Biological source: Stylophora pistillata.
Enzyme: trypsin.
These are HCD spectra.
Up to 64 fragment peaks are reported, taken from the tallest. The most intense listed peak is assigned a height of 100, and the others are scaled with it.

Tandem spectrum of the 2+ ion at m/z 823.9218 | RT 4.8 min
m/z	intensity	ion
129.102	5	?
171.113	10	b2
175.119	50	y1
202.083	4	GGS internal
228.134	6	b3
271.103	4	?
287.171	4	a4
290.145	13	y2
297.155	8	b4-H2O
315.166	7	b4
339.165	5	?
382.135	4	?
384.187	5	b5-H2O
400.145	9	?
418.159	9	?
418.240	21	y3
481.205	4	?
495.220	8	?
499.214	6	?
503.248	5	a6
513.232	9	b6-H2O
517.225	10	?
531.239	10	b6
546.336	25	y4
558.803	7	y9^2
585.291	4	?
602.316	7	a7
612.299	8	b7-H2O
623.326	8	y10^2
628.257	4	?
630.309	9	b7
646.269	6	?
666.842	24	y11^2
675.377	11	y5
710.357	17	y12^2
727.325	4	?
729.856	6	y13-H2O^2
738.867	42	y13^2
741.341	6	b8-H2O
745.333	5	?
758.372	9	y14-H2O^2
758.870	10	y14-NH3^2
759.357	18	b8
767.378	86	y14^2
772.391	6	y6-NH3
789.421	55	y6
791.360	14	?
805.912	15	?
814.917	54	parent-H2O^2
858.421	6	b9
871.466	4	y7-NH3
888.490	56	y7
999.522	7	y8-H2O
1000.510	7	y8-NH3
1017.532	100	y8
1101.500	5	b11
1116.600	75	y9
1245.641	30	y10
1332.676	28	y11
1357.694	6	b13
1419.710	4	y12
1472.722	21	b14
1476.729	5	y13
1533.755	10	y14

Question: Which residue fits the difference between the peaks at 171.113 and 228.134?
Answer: The peaks are 57.021 apart, matching glycine (G) with residue mass 57.021.

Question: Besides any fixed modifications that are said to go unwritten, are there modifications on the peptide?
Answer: No modifications to list.

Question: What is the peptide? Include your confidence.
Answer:
* IGGSSEVEVNEKKDR (secure, 99%)

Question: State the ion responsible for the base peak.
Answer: m/z 1017.532 = y8; the last 8 residues (EVNEKKDR), charge 1+.

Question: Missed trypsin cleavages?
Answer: The number of missed sites is 2: after K12 and K13.

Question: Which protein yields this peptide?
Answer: 60 kDa heat shock protein, mitochondrial (HSPD1, A0A2B4SKV8), residues 416 to 430.